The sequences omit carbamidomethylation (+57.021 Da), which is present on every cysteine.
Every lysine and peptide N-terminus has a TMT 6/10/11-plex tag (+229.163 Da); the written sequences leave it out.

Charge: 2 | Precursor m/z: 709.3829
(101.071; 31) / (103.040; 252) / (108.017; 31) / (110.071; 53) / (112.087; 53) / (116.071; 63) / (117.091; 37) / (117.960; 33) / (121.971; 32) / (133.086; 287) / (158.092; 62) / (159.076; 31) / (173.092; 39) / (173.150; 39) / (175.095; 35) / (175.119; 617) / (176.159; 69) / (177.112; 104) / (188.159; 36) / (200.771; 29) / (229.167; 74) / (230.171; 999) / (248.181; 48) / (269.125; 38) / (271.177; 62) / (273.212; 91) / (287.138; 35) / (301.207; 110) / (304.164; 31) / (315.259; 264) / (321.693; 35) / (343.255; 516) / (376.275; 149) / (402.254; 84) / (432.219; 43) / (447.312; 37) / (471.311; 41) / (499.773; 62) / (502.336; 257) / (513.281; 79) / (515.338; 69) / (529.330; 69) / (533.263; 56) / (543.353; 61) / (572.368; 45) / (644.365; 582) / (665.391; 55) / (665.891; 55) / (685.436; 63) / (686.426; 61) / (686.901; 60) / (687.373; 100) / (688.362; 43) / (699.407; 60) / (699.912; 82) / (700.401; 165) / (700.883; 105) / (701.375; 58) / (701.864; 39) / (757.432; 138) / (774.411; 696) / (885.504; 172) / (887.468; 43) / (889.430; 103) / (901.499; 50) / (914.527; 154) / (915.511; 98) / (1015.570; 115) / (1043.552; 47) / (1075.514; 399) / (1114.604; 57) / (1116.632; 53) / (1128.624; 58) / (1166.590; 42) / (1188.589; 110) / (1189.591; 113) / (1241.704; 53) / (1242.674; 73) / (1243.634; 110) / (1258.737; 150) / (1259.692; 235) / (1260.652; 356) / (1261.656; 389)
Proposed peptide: IWDLQTGAER
Confidence: very high
Formula: C60[13C]4H101N16[15N]O19
Explained intensity: 50%
Source protein: Coronin-7 (Coro7, Q9D2V7)
Location: 618-627
Protein's organism: Mus musculus
Peak assignments: 101.071 [imm(Q)], 112.087 [imm(R-NH3)], 158.092 [y1-NH3], 175.119 [y1], 230.171 [intact tag], 287.138 [y2-NH3], 304.164 [y2], 315.259 [a1], 343.255 [b1], 432.219 [y4], 529.330 [b2], 533.263 [y5], 644.365 [b3], 700.883 [precursor-NH3^2], 757.432 [b4], 774.411 [y7], 885.504 [b5], 889.430 [y8], 1015.570 [a7], 1043.552 [b7], 1075.514 [y9], 1114.604 [b8], 1243.634 [b9]

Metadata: The sample material stems from Mus musculus. The study compares brain proteomes of wobbler mice, a model of amyotrophic lateral sclerosis (ALS), with wild-type littermates. Samples were TMT-labelled, pooled and fractionated at high pH; each run is one fraction of the pooled mixture. The sample: material: brain; tmt mix: wobbler and wild type; fraction: 12. The peptides result from digestion with trypsin. Instrument used: Q Exactive.